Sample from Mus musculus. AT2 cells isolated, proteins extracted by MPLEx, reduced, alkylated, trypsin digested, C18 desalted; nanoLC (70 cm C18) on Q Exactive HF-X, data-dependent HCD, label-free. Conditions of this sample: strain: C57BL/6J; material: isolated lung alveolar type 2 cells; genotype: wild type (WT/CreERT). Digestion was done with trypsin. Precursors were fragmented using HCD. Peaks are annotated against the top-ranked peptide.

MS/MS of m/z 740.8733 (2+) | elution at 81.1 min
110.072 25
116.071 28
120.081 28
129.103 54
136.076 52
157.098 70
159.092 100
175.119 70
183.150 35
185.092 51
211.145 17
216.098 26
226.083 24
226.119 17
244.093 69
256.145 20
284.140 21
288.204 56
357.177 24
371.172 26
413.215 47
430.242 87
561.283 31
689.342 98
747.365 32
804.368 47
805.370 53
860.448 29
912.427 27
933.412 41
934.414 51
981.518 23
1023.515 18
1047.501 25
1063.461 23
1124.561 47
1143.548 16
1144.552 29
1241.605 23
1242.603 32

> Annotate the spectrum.
- 175.119: y1+ +R
- 288.204: y2+ +L
- 747.365: y6+
- 860.448: y7+ +L
- 1023.515: y8+ +Y
- 1124.561: y9+ +T
- 244.093: b2+ +NE
- 357.177: b3+ +I
- 226.083: b2-H2O+
- 216.098: a2+
- 136.076: Imm-Y

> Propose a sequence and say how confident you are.
#1 NEITYLSEQDLR [99%]